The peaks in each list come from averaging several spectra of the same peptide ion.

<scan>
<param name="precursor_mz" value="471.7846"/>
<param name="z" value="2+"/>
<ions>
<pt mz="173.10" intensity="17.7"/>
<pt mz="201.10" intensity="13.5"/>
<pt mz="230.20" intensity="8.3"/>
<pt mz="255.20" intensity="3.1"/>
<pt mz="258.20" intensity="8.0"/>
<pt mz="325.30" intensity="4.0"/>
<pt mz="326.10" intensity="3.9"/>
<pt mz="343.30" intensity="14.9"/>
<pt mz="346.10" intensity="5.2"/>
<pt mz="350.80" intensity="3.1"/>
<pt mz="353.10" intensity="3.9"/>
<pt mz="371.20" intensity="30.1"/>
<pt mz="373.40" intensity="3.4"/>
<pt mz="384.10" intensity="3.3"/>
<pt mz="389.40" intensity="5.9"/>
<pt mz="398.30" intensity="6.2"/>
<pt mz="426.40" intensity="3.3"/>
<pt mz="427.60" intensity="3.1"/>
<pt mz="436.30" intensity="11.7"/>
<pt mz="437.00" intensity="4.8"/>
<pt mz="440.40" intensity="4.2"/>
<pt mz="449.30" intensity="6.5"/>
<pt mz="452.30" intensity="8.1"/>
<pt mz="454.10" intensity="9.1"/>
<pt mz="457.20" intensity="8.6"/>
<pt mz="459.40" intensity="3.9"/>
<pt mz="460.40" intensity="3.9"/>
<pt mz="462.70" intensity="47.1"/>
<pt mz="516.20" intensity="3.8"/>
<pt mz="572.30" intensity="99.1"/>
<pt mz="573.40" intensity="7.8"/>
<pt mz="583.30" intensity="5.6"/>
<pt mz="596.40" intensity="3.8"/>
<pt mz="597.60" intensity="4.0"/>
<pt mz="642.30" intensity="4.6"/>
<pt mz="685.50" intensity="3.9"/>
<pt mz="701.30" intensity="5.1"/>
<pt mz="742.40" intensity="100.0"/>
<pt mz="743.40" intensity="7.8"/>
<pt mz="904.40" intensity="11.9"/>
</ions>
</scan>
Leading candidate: SIGLPSQIK
Reliability: probable
Elemental formula: C42H75N11O13 | Calculated monoisotopic mass: 941.5546 Da | From protein: Metaxin-1 (mtx1, Q9HE00) | Taxon: Schizosaccharomyces pombe | Residues whose order the peaks leave open: S1-I2, P5-K9
Marked peaks: 173.10 = a2+, 201.10 = b2+, 230.20 = a3+, 258.20 = b3+, 343.30 = y6++, 353.10 = b4-H2O+, 371.20 = b4+, 457.20 = y4-H2O+, 462.70 = prec-H2O++, 572.30 = y5+, 573.40 = y5+ isotope, 685.50 = y6+, 742.40 = y7+, 743.40 = y7+ isotope

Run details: Source species: Schizosaccharomyces pombe. Which fragmentation method? CID. Expect fragment mass errors of up to 0.5 m/z.